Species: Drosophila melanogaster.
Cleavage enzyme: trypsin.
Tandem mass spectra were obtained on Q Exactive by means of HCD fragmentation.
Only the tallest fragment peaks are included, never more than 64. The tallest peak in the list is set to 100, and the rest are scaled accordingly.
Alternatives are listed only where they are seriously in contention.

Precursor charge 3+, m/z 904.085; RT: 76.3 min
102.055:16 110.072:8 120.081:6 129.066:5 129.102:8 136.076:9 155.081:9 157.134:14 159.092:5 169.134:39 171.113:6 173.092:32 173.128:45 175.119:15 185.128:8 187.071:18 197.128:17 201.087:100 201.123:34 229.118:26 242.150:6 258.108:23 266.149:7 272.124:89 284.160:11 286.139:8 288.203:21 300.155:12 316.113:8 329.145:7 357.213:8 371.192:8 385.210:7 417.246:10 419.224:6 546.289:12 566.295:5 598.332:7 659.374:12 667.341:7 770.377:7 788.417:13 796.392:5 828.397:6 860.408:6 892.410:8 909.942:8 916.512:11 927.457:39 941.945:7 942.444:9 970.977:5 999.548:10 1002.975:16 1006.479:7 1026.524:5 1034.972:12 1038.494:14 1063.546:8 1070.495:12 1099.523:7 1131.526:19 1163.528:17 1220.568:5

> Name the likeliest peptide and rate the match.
{"AEALGEAGEVEDSM[Oxidation]ELM[Oxidation]KEIEELR": "very high, 99%"}

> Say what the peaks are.
201.09 [b2]; 272.12 [b3]; 201.12 [internal-EV-CO]; 173.09 [a2]; 229.12 [internal-EV]; 258.11 [internal-GEA]; 288.20 [y2]; 1131.53 [y20-CH4SO 2+]; 187.07 [internal-GE]; 1163.53 [y20 2+]; 102.06 [E immonium]; 1002.98 [y17-CH4SO 2+]; 175.12 [y1]; 157.13 [internal-AL-CO]; 1038.49 [y18-CH4SO 2+]; 788.42 [y6]; 300.16 [internal-LGE]; 1070.50 [y18 2+]; 546.29 [y4]; 659.37 [y5]; 1034.97 [y17 2+]; 916.51 [y7]; 417.25 [y3]; 999.55 [y8-CH4SO]; 942.44 [y15 2+ 13C]; 185.13 [internal-AL]; 909.94 [y15-CH4SO 2+]; 892.41 [y14 2+]; 371.19 [internal-EALG]; 286.14 [internal-GEV]; 357.21 [a4]; 1063.55 [y8]; 385.21 [b4]; 941.95 [y15 2+]; 770.38 [y12 2+]; 860.41 [y14-CH4SO 2+]; 171.11 [internal-LG]; 242.15 [internal-ALG]; 129.07 [internal-AG]

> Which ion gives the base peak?
m/z: 201.087 | Ion: b2 | Description: the first 2 residues (AE), charge 1+